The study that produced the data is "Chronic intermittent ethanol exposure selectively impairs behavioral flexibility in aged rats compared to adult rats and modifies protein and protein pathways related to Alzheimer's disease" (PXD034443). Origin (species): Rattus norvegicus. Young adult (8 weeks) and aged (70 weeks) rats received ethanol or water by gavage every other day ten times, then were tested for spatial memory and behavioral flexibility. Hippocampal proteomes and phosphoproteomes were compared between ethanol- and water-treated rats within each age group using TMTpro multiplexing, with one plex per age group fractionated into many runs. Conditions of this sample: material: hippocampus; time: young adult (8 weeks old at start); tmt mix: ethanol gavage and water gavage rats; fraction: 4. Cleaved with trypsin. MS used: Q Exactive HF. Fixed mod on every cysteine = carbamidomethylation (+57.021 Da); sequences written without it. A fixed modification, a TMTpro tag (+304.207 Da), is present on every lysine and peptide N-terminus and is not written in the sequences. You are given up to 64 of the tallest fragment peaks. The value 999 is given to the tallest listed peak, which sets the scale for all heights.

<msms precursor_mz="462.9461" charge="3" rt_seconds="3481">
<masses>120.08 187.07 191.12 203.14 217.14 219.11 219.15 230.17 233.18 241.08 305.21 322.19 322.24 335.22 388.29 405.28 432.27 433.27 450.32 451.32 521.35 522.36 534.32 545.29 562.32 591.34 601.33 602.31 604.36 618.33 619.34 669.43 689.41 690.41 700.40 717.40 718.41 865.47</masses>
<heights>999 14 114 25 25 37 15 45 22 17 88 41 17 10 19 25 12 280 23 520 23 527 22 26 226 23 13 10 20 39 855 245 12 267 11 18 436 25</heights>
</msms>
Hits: {"QEGVFAK": 0.99}
Chemical formula: C51[13C]14H105N11[15N]4O17
Precursor error: +0.1 ppm
Explained intensity: 93%
Backbone bonds with an ion: 6 of 6
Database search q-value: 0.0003
Source protein: Fatty acid synthase (Fasn, P12785)
Location: 667-673
Residues the ladder does not order: none
Interpreted peaks:
| m/z | ion |
|---|---|
| 120.08 | imm F |
| 187.07 | int(EG) |
| 191.12 | int(FA-CO) |
| 219.11 | int(FA) |
| 305.21 | whole tag |
| 335.22 | y3^2 |
| 405.28 | a1 |
| 433.27 | b1 |
| 451.32 | y1 |
| 522.36 | y2 |
| 534.32 | a2 |
| 545.29 | b2-NH3 |
| 562.32 | b2 |
| 591.34 | a3 |
| 601.33 | b3-H2O |
| 602.31 | b3-NH3 |
| 619.34 | b3 |
| 669.43 | y3 |
| 690.41 | a4 |
| 700.40 | b4-H2O |
| 718.41 | b4 |
| 865.47 | b5 |